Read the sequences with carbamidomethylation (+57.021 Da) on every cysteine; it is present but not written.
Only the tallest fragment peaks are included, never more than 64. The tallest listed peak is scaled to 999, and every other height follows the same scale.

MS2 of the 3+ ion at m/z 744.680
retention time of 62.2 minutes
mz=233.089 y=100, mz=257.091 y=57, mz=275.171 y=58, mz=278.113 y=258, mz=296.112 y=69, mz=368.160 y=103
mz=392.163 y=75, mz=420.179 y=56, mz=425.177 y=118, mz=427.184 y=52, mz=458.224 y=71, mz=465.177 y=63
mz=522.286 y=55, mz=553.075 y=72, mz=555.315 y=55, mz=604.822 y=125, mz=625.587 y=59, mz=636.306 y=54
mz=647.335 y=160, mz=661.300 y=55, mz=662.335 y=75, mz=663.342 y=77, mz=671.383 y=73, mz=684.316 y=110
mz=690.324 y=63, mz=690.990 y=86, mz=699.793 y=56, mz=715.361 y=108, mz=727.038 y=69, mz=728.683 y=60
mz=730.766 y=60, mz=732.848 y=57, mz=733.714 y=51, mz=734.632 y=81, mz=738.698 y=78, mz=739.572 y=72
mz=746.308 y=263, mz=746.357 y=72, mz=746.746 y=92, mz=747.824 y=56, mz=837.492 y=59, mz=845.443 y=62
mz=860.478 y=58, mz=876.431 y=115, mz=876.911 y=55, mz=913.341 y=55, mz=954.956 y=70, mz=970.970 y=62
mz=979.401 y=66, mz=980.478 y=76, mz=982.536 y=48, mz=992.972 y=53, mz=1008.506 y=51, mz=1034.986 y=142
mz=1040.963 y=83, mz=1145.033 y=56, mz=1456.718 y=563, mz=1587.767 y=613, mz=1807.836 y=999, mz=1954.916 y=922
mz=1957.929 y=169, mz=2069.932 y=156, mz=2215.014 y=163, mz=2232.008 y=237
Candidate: YNFGYMYSYSERPGTLAGR
Probability: 0.90
Modifications: none
Formula: C101H142N26O30S
Monoisotopic mass: 2231.0106 Da
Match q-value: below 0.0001
Protein: tRNA-2-methylthio-N(6)-dimethylallyladenosine synthase (miaB, A5FIU2)
Species: Flavobacterium johnsoniae
Precursor neutral mass: 2231.018 Da
Identified fragments: 671.383 is y7 | 522.286 is y10 2+ | 647.335 is y12 2+ | 1456.718 is y13 | 1587.767 is y14 | 1807.836 is y16 | 1954.916 is y17 | 1034.986 is y18 2+ | 690.324 is y18 3+ | 278.113 is b2 | 425.177 is b3 | 465.177 is b4-NH3 | 2232.008 is parent | 368.160 is int FGY

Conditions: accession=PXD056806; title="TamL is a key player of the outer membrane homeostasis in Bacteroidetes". The specimen is from Flavobacterium johnsoniae. Sample details: medium: CYE medium. Proteolytic enzyme: trypsin. Instrument | timsTOF Pro.